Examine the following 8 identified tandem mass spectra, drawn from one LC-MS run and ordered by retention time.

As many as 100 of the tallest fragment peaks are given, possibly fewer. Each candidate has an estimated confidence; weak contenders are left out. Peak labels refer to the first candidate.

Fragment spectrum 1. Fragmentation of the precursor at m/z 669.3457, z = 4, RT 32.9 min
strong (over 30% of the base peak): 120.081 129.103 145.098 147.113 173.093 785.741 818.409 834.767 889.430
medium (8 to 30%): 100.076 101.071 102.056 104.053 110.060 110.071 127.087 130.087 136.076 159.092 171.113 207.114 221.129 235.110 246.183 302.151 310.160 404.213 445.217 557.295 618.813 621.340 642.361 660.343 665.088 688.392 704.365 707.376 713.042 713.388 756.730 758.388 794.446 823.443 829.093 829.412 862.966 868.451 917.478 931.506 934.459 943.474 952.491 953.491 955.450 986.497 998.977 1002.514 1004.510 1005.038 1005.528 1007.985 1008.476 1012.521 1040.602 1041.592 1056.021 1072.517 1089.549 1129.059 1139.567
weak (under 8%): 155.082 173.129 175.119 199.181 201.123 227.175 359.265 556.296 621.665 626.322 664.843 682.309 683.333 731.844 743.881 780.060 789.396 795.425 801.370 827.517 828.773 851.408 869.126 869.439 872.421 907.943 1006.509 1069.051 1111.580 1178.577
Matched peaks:
- 147.113: y1 +K
- 246.183: y2 +V
- 359.265: y3 +L
- 688.392: y6 +AEE
- 1040.602: y10
- 794.446: y14 2+
- 862.966: y15 2+ +H
- 931.506: y16 2+ +H
- 621.340: y16 3+
- 1005.038: y17 2+ +F
- 713.042: y18 3+ +Q
- 756.730: y19 3+ +M
- 785.741: y20 3+ +S
- 834.767: y21 3+ +F
- 626.322: y21 4+
- 868.451: y22 3+ +T
- 173.093: b2 +AT
- 129.103: y1-H2O
- 130.087: y1-NH3
- 155.082: b2-H2O
- 302.151: b3-H2O
- 145.098: a2
- 664.843: parent-H2O 4+
- 665.088: parent-NH3 4+
- 207.114: int. FS-CO
- 235.110: int. FS
- 101.071: imm. Q
- 102.056: imm. E
- 104.053: imm. M
- 110.071: imm. H
- 120.081: imm. F
- 136.076: imm. Y
Rank 1: ATFSMQFHHYERVPAALAEELVK (confident, 99%)

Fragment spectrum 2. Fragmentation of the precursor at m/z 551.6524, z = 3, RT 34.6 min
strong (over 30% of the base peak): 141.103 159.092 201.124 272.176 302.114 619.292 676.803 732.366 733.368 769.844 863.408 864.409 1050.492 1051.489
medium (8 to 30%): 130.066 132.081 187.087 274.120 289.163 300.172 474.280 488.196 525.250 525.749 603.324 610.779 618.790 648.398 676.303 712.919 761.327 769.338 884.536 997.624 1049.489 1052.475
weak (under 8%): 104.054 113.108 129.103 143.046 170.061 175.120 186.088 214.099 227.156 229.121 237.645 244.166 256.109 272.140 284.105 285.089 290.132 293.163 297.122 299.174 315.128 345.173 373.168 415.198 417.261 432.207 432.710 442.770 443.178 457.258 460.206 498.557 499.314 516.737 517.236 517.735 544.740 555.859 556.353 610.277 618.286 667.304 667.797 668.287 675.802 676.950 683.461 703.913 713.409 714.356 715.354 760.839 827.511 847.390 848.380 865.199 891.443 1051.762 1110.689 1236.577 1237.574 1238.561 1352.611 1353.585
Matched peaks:
- 244.166: y2 +PK
- 683.461: y6
- 827.511: y8 +GS
- 884.536: y9 +G
- 442.770: y9 2+
- 997.624: y10 +L
- 499.314: y10 2+
- 1110.689: y11 +L
- 555.859: y11 2+
- 648.398: y13 2+ +GQ
- 712.919: y14 2+ +E
- 229.121: b2 +DL
- 129.103: y1-H2O
- 703.913: y14-H2O 2+
- 201.124: a2
Rank 1: DLEGQLLGGSGLRIPK (probable, 90%)
Probably mixed in: IWDWWMEEGKNR (3+), giving y1 175.120, y2 289.163, b2 300.172, b3 415.198, y3 417.261, y4 474.280, y5 603.324, y6 732.366, y7 863.408, y8 1049.489

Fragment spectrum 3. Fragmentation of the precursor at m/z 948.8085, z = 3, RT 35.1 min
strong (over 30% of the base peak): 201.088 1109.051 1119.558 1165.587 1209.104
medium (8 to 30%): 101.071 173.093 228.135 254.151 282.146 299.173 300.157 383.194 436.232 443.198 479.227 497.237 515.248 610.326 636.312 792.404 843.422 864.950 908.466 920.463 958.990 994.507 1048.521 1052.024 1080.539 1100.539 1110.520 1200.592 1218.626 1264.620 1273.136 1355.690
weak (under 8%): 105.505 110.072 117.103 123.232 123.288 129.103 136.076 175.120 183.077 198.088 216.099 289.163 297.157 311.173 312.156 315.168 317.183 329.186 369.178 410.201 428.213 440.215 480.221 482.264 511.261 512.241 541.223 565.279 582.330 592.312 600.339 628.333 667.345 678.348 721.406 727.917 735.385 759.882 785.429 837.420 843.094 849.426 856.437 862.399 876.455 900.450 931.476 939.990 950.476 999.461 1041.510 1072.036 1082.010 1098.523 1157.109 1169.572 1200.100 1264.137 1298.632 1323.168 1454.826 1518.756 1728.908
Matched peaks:
- 175.120: y1 +R
- 289.163: y2 +N
- 436.232: y3 +F
- 565.279: y4 +E
- 636.312: y5 +A
- 735.385: y6 +V
- 792.404: y7 +G
- 920.463: y8 +Q
- 1048.521: y9 +Q
- 1119.558: y10 +A
- 1218.626: y11 +V
- 1355.690: y12 +H
- 678.348: y12 2+
- 1518.756: y13 +Y
- 759.882: y13 2+
- 1728.908: y15 +PL
- 864.950: y15 2+
- 908.466: y16 2+ +S
- 958.990: y17 2+ +T
- 994.507: y18 2+ +A
- 1052.024: y19 2+ +D
- 1080.539: y20 2+ +G
- 1109.051: y21 2+ +G
- 1165.587: y22 2+ +L
- 1209.104: y23 2+ +S
- 1273.136: y24 2+ +Q
- 201.088: b2 +EA
- 300.157: b3 +V
- 428.213: b4 +Q
- 515.248: b5 +S
- 628.333: b6 +L
- 856.437: y15-NH3 2+
- 950.476: y17-NH3 2+
- 1100.539: y21-NH3 2+
- 1200.100: y23-H2O 2+
- 1200.592: y23-NH3 2+
- 1264.137: y24-H2O 2+
- 1264.620: y24-NH3 2+
- 183.077: b2-H2O
- 282.146: b3-H2O
- 410.201: b4-H2O
- 497.237: b5-H2O
- 610.326: b6-H2O
- 667.345: b7-H2O
- 1098.523: b12-H2O
- 173.093: a2
- 600.339: a6
- 198.088: int. QS-H2O
- 216.099: int. QS
- 228.135: int. VQ
- 297.157: int. VQS-H2O
- 299.173: int. AVQ
- 311.173: int. QSL-H2O
- 315.168: int. VQS
- 329.186: int. QSL
- 101.071: imm. Q
- 110.072: imm. H
- 136.076: imm. Y
Rank 1: EAVQSLGGDATSPLYHVAQQGVAEFNR (confident, 99%)

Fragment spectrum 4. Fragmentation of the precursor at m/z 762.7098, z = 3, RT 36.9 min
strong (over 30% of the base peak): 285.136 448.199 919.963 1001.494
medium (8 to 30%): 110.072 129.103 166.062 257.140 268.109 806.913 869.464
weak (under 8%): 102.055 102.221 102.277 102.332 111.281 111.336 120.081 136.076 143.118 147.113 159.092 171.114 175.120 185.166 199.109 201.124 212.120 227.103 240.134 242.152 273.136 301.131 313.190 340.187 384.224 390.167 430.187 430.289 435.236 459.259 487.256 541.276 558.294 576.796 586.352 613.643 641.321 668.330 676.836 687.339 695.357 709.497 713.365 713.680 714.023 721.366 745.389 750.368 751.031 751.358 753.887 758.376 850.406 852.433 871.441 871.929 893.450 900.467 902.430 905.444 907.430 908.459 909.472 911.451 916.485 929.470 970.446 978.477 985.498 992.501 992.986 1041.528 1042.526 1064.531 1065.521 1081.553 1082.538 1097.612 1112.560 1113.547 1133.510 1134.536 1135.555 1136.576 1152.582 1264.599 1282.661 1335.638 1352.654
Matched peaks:
- 175.120: y1 +R
- 430.289: y3 +VR
- 869.464: y6 +YFE
- 435.236: y6 2+
- 1081.553: y8 +PD
- 541.276: y8 2+
- 1152.582: y9 +A
- 576.796: y9 2+
- 641.321: y10 2+ +E
- 1352.654: y11 +A
- 676.836: y11 2+
- 750.368: y12 2+ +F
- 806.913: y13 2+ +L
- 871.441: y14 2+ +E
- 919.963: y15 2+ +P
- 613.643: y15 3+
- 1001.494: y16 2+ +Y
- 713.680: y17 3+ +H
- 285.136: b2 +FH
- 448.199: b3 +Y
- 1134.536: b9
- 852.433: y6-NH3
- 1064.531: y8-NH3
- 1135.555: y9-NH3
- 1264.599: y10-NH3
- 1335.638: y11-NH3
- 668.330: y11-NH3 2+
- 911.451: y15-NH3 2+
- 992.986: y16-NH3 2+
- 430.187: b3-H2O
- 257.140: a2
- 199.109: int. PE-CO
- 227.103: int. PE
- 273.136: int. HY-CO
- 301.131: int. HY
- 340.187: int. PEL
- 390.167: int. YPE
- 487.256: int. PELF
- 558.294: int. PELFA
- 687.339: int. PELFAE
- 102.055: imm. E
- 110.072: imm. H
- 120.081: imm. F
- 136.076: imm. Y
Rank 1: FHYPELFAEAPDYFEVRR (confident, 99%)

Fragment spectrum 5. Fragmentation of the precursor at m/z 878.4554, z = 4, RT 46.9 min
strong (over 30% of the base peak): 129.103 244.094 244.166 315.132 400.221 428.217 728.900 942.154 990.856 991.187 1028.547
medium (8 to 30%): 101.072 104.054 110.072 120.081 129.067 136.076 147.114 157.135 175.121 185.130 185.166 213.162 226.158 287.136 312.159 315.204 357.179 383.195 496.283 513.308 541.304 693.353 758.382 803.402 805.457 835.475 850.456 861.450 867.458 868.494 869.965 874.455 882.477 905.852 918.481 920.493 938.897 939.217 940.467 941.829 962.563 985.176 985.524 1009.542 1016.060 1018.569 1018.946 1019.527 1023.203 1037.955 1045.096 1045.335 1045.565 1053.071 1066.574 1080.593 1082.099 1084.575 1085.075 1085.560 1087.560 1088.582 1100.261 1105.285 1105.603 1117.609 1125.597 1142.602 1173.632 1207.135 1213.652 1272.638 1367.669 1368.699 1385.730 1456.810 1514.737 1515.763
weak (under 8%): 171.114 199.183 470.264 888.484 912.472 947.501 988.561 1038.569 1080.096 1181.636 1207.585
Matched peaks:
- 147.114: y1 +K
- 244.166: y2 +P
- 315.204: y3 +A
- 805.457: y7
- 920.493: y8 +D
- 1456.810: y13
- 728.900: y13 2+
- 1016.060: y18 2+
- 1084.575: y19 2+ +H
- 941.829: y25 3+
- 990.856: y26 3+ +F
- 1028.547: y27 3+ +L
- 129.067: b2 +AG
- 244.094: b3 +D
- 315.132: b4 +A
- 428.217: b5 +L
- 541.304: b6 +L
- 912.472: b9 +FAH[+15.9949]
- 129.103: y1-H2O
- 226.158: y2-H2O
- 1367.669: y24-H2O 2+
- 101.072: a2
- 287.136: a4
- 400.221: a5
- 513.308: a6
- 357.179: int. GDAL
- 104.054: imm. M
- 110.072: imm. H
- 120.081: imm. F
- 991.187: y26 3+ iso1
- 1085.075: y19 2+ iso1
Rank 1: AGDALLFAH[+15.9949]GFNIHFGQIEPPKDVDVFMIAPK (probable, 85%)

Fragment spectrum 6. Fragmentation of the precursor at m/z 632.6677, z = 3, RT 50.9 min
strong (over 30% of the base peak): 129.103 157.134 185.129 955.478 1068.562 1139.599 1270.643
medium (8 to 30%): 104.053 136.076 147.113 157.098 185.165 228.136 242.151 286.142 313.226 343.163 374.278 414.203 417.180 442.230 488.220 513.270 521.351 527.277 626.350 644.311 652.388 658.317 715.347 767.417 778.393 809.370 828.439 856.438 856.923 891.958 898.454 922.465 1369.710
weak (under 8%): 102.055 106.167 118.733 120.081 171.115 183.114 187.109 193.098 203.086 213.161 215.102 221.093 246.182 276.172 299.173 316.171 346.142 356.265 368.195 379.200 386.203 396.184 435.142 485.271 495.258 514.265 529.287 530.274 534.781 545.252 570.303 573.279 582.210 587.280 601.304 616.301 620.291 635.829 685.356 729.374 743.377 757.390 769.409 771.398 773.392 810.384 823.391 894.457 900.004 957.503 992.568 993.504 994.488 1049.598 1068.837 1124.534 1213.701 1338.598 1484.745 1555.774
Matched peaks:
- 147.113: y1 +K
- 246.182: y2 +V
- 374.278: y3 +K
- 521.351: y4 +F
- 652.388: y5 +M
- 767.417: y6 +D
- 898.454: y7 +M
- 955.478: y8 +G
- 1068.562: y9 +L
- 534.781: y9 2+
- 1139.599: y10 +A
- 570.303: y10 2+
- 1270.643: y11 +M
- 635.829: y11 2+
- 1369.710: y12 +V
- 685.356: y12 2+
- 1484.745: y13 +D
- 1555.774: y14 +A
- 778.393: y14 2+
- 856.438: y16 2+ +GV
- 891.958: y17 2+ +A
- 185.129: b2 +IA
- 242.151: b3 +G
- 626.350: b7
- 757.390: b8 +M
- 828.439: b9 +A
- 129.103: y1-H2O
- 356.265: y3-H2O
- 157.134: a2
- 157.098: int. GV
- 171.115: int. VA
- 187.109: int. DV-CO
- 203.086: int. MA
- 215.102: int. DV
- 228.136: int. AGV
- 276.172: int. FK
- 286.142: int. VAD
- 299.173: int. AGVA
- 316.171: int. MAL
- 343.163: int. GVAD
- 346.142: int. DVM
- 417.180: int. ADVM
- 435.142: int. GMDM
- 104.053: imm. M
- 120.081: imm. F
Rank 1: IAGVADVMALGMDMFKVK (confident, 99%)

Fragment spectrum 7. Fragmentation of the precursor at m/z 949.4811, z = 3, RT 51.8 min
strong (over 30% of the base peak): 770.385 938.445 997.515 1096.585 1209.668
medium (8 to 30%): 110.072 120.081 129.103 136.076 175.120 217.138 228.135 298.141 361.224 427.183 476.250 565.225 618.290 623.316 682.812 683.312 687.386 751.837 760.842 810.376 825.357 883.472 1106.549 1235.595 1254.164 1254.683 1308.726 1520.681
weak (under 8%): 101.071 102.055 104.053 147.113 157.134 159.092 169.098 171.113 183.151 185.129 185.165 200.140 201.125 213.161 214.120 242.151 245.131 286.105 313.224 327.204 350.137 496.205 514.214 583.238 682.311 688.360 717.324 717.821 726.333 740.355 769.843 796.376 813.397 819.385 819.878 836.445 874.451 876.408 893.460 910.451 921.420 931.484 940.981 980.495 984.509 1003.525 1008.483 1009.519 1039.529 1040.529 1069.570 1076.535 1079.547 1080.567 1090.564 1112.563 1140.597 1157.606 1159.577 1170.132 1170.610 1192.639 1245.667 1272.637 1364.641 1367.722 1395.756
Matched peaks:
- 175.120: y1 +R
- 361.224: y3 +SV
- 476.250: y4 +D
- 623.316: y5 +F
- 770.385: y6 +F
- 883.472: y7 +L
- 997.515: y8 +N
- 1096.585: y9 +V
- 1209.668: y10 +I
- 1308.726: y11 +V
- 1395.756: y12 +S
- 245.131: b2 +ML
- 825.357: b7
- 938.445: b8 +I
- 1106.549: b10 +PA
- 1235.595: b11 +E
- 618.290: b11 2+
- 1364.641: b12 +E
- 682.812: b12 2+
- 726.333: b13 2+ +S
- 769.843: b14 2+ +S
- 819.385: b15 2+ +V
- 1112.563: b20 2+
- 980.495: y8-NH3
- 1079.547: y9-NH3
- 1192.639: y10-NH3
- 921.420: b8-NH3
- 717.324: b13-H2O 2+
- 717.821: b13-NH3 2+
- 1520.681: b14-H2O
- 760.842: b14-H2O 2+
- 810.376: b15-H2O 2+
- 217.138: a2
- 910.451: a8
- 157.134: int. LA-CO
- 169.098: int. PA
- 185.129: int. LA
- 185.165: int. VI-CO
- 200.140: int. NL-CO
- 213.161: int. VI
- 214.120: int. VN
- 228.135: int. NL
- 298.141: int. PAE
- 327.204: int. IVN
- 350.137: int. FDS
- 427.183: int. PAEE
- 514.214: int. PAEES
- 102.055: imm. E
- 104.053: imm. M
- 110.072: imm. H
- 120.081: imm. F
- 683.312: b12 2+ iso1
Rank 1: MLAENHEIPAEESSVIVNLFFDSVR (confident, 99%)

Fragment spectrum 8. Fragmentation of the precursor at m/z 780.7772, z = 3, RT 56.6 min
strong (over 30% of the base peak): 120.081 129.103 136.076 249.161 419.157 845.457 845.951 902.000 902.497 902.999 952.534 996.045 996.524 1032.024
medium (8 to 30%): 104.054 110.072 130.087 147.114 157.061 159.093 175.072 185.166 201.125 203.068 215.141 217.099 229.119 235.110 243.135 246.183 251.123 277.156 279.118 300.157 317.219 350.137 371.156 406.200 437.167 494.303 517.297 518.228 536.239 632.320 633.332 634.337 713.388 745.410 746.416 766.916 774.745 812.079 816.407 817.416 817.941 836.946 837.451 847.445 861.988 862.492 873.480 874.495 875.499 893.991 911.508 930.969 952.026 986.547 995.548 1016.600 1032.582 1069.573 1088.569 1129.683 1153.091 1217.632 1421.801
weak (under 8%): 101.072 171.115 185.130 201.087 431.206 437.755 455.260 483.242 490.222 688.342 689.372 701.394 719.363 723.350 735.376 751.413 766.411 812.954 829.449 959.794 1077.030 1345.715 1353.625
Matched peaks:
- 147.114: y1 +K
- 634.337: y5
- 1016.600: y9
- 1129.683: y10 +L
- 1421.801: y12 +EY
- 861.988: y15 2+ +TTV
- 911.508: y16 2+ +V
- 1032.582: y18 2+ +EL
- 277.156: b2 +YI
- 406.200: b3 +E
- 129.103: y1-H2O
- 130.087: y1-NH3
- 902.497: y16-H2O 2+
- 902.999: y16-NH3 2+
- 701.394: b6-H2O
- 249.161: a2
- 136.076: imm. Y
Rank 1: YIELVTTVEYLIGLVTEEKK (probable, 90%)
Probably mixed in: SDFSVIGTWKDDIKIDAEAVK (3+), giving b2 203.068, y2 246.183, y3 317.219, b3 350.137, b4 437.167, y5 517.297, b5 536.239, y7 745.410

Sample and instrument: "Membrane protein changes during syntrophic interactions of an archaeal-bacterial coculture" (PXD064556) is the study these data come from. The study's record names Nitratidesulfovibrio vulgaris str. Hildenborough and Methanococcus maripaludis S2. Sample details: material: whole cells; medium: CCMA medium, anaerobic, 37 °C; time: stationary phase. Protein digestion was performed with trypsin. Recorded with HCD fragmentation (instrument: Orbitrap Exploris 480).